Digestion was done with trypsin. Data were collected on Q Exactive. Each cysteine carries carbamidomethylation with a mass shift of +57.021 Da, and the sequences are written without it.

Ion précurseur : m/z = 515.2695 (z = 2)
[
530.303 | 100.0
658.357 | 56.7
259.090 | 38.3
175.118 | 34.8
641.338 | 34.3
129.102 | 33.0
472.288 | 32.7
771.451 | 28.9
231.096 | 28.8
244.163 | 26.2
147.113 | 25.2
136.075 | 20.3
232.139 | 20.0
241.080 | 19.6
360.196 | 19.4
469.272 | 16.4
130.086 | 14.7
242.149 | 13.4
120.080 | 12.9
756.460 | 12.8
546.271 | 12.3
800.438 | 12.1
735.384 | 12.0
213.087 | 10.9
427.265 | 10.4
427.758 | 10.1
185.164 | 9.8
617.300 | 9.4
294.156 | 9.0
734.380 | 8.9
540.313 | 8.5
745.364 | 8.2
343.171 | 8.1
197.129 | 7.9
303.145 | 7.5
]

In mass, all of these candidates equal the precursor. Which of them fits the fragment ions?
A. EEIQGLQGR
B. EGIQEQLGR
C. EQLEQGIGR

Choose A, EEIQGLQGR. Number of matched b and y ions: 7 for A, 2 for B and 3 for C.

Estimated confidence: 99%
What each peak is: 175.12 [y1]; 232.14 [y2]; 360.20 [y3]; 530.30 [y5]; 658.36 [y6]; 771.45 [y7]; 259.09 [b2]; 343.17 [y3-NH3]; 641.34 [y6-NH3]; 241.08 [b2-H2O]; 231.10 [a2]; 242.15 [int. IQ]